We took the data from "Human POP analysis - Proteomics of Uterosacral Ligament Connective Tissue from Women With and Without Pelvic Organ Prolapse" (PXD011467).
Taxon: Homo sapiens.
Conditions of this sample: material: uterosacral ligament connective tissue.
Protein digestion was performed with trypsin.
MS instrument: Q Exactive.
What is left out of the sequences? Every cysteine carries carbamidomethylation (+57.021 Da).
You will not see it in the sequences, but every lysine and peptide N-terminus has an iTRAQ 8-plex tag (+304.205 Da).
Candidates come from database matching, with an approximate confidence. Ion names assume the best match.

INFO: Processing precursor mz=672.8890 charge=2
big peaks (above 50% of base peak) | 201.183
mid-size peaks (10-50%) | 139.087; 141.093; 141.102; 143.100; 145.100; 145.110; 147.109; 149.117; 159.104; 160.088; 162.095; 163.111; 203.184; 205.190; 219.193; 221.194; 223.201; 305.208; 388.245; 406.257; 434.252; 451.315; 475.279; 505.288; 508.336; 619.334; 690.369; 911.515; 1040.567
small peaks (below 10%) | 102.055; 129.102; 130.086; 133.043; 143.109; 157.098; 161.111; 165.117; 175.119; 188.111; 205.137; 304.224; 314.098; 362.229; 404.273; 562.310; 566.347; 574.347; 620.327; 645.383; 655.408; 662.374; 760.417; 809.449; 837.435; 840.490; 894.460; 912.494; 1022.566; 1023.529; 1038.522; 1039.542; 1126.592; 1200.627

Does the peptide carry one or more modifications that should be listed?
No, there is none to report.

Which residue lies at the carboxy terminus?
Lysine, written K.

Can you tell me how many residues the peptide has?
8 residues in total.

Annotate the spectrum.
y1+ 451.315
y2+ 508.336
y3+ 655.408
y6+ 840.490
y7+ 911.515
b1+ 434.252
b2+ 505.288
b3+ 562.310
b4+ 619.334
b5+ 690.369
b6+ 837.435
b7+ 894.460
a1+ 406.257
a5+ 662.374
imm(E) 102.055
cleaved tag 305.208

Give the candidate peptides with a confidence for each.
EAGGAFGK
Reliability: 0.99

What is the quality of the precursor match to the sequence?
Using the theoretical m/z of 672.8902, one obtains an error of -1.8 ppm.

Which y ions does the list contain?
y1, y2, y3, y6 and y7.

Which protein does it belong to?
ATPase inhibitor, mitochondrial (ATP5IF1, Q9UII2), residues 42 to 49.